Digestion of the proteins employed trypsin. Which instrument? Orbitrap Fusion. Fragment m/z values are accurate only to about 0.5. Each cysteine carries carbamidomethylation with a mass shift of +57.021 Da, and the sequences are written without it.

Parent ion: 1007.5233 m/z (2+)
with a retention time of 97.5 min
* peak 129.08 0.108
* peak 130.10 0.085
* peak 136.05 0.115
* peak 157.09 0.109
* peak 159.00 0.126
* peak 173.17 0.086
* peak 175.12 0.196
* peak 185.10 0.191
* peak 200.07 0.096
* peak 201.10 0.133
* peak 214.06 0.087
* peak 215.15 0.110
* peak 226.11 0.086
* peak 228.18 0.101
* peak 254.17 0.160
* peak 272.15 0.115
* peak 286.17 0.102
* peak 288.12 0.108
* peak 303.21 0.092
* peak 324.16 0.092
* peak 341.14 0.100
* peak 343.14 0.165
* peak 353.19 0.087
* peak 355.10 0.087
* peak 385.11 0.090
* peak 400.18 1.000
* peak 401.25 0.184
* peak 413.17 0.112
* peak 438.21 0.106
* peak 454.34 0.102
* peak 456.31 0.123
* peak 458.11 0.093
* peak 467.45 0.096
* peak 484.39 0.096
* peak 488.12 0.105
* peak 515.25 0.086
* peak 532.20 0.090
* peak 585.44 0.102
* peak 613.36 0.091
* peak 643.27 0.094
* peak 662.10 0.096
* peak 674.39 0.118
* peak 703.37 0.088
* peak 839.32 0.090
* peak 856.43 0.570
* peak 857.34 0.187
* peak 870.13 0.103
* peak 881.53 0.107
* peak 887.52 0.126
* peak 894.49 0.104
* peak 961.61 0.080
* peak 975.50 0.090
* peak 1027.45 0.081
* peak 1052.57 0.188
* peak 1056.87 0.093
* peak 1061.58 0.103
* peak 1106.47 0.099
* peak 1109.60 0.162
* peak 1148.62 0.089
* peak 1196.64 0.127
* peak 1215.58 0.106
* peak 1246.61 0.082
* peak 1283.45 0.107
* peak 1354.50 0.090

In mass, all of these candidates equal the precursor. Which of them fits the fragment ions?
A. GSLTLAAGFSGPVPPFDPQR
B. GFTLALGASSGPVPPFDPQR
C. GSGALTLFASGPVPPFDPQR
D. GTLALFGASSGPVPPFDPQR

D
Compare the matched b and y ions: 9 for A, 11 for B, 9 for C and 15 for D.

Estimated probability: 99%
Identified fragments: 157.09 is y1-H2O; 159.00 is b2; 175.12 is y1; 254.17 is b3-H2O; 272.15 is b3; 286.17 is y2-NH3; 303.21 is y2; 343.14 is b4; 400.18 is y3; 401.25 is y3 isotope; 438.21 is b5-H2O; 456.31 is b5; 515.25 is y4; 585.44 is b6-H2O; 703.37 is a8; 856.43 is y7; 857.34 is y7 isotope; 887.52 is b10-H2O; 1052.57 is y9; 1109.60 is y10; 1196.64 is y11